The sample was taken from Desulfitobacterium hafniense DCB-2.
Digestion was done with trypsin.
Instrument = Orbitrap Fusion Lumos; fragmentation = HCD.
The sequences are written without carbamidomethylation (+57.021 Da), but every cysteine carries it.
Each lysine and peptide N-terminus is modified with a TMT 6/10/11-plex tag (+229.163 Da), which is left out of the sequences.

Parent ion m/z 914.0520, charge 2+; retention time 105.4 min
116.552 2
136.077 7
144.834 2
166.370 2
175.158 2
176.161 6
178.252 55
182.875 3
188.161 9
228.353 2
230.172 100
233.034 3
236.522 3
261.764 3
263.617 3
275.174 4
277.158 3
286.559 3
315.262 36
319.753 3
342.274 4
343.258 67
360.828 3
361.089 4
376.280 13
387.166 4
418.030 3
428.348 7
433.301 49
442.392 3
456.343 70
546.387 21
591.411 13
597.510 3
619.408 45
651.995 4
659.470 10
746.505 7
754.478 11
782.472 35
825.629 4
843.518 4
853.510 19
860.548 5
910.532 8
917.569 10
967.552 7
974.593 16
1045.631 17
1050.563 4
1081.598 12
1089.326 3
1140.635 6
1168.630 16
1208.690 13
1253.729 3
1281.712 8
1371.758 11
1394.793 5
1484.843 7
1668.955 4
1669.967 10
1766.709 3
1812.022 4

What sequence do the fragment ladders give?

The precursor at m/z 914.0520, charge 2+, has a neutral mass of 1826.089 Da.

y series, read from the C-terminus, beginning at water plus a proton (19.018):
y1 376.280: +357.262 = K(+229.16)
y2 433.301: +57.021 = G
y3 546.387: +113.086 = L/I
y4 659.470: +113.083 = L/I
y5 746.505: +87.035 = S
y6 860.548: +114.043 = N
y7 917.569: +57.021 = G
y8 974.593: +57.024 = G
y9 1045.631: +71.038 = A
y10 1208.690: +163.059 = Y
y11 1371.758: +163.068 = Y
y12 1484.843: +113.085 = L/I
From the last y ion to the intact peptide (MH+): 342.25 = L/I with the terminal +229.16

b series (read from the N-terminus; start 1.007, a proton):
b1 343.258: +342.251 = L/I with the terminal +229.16
b2 456.343: +113.085 = L/I
b3 619.408: +163.065 = Y
b4 782.472: +163.064 = Y
b5 853.510: +71.038 = A
b6 910.532: +57.022 = G
b7 967.552: +57.020 = G
b8 1081.598: +114.046 = N
b9 1168.630: +87.032 = S
b10 1281.712: +113.082 = L/I
b11 1394.793: +113.081 = L/I
What remains between the final b ion and the whole peptide (MH+, less water)? 414.29 = maybe G + K(+229.16); order not shown

Matched peptide: LLYYAGGNSLIGK. Calculated mass: 1826.071 Da. Caveat: nothing in these steps tells L from I.

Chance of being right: 99%
Ion assignments: 136.077: immonium Y | 230.172: cleaved tag | 277.158: internal-LY | 315.262: a1 | 343.258: b1 | 376.280: y1 | 428.348: a2 | 433.301: y2 | 456.343: b2 | 546.387: y3 | 591.411: a3 | 619.408: b3 | 659.470: y4 | 746.505: y5 | 754.478: a4 | 782.472: b4 | 843.518: y6-NH3 | 853.510: b5 | 860.548: y6 | 910.532: b6 | 917.569: y7 | 967.552: b7 | 974.593: y8 | 1045.631: y9 | 1081.598: b8 | 1140.635: a9 | 1168.630: b9 | 1208.690: y10 | 1281.712: b10 | 1371.758: y11 | 1394.793: b11 | 1484.843: y12